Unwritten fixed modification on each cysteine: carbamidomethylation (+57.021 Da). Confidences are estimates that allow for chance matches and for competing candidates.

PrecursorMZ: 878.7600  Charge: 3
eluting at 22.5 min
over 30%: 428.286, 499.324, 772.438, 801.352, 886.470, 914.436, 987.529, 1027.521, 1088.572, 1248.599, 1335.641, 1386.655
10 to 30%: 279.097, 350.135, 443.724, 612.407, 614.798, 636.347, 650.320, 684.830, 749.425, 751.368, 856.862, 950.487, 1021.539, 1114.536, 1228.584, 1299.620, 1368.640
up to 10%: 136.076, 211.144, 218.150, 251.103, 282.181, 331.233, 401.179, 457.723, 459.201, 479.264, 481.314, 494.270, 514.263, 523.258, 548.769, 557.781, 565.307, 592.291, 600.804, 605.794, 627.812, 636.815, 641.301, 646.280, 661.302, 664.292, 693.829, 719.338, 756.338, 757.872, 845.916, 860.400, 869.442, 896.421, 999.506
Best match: YDAAKDHIISNASCTTNCLAPLAK
Match probability: 0.99
Modifications: only the fixed ones; Molecular formula: C111H180N32O38S2; Monoisotopic mass: 2633.2578 Da; Matched intensity: 86%; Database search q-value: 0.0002; Measured neutral mass: 2633.258 Da; Residues whose order the peaks leave open: Y1-D2, A4-D6, A23-K24
Ion assignments:
428.286  y4
914.436  b8
1335.641  y12
1027.521  b9
801.352  b7
1088.572  y10
886.470  y8
987.529  y9
1248.599  y11
499.324  y5
1386.655  b13
772.438  y7
1299.620  b12
1368.640  b13-H2O
1228.584  b11
612.407  y6
650.320  b12++
1114.536  b10
614.798  b11++
279.097  b2
350.135  b3
684.830  b13-H2O++
218.150  y2
664.292  b6
457.723  b8++
693.829  b13++
282.181  internal-LAP
605.794  b11-H2O++
896.421  b8-H2O
401.179  b7++
514.263  b9++
869.442  y8-NH3
136.076  immonium Y
548.769  b10-H2O++
557.781  b10++
494.270  y9++
251.103  a2
646.280  b6-H2O
479.264  internal-DHII
331.233  y3
459.201  internal-NCLA
211.144  internal-PL

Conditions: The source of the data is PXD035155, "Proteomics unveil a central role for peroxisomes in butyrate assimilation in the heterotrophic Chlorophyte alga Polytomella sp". Species of origin: Polytomella sp. SAG 198.80. Digestion protease: trypsin. Spectrometer: Q Exactive HF.